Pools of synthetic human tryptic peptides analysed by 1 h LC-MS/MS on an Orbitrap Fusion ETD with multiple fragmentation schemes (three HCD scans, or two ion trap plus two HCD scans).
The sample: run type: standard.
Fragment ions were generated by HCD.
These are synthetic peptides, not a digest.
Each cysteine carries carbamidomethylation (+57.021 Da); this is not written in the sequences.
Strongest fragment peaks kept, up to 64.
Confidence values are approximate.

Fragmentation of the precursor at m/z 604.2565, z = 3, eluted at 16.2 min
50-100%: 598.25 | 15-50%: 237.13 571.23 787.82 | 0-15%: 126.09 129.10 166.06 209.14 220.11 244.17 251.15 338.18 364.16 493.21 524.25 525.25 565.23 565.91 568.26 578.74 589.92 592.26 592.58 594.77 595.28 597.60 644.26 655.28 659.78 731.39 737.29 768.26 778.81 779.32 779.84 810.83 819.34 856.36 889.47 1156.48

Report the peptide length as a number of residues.
A total of 15 residues.

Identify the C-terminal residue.
Lysine [K].

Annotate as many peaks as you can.
mz,ion
364.16,y3
493.21,y4
768.26,y6
1156.48,y9
578.74,y9(2+)
644.26,y10(2+)
737.29,y12(2+)
787.82,y13(2+)
571.23,y14(3+)
237.13,b2
338.18,b3
524.25,b5
655.28,b6
659.78,b11(2+)
129.10,y1-18
778.81,y13-18(2+)
209.14,a2
598.25,parent-18(3+)
779.32,y13-18(2+)+i

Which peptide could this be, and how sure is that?
VHTGEMPYKCDECGK
Posterior probability: 0.99
Also possible: none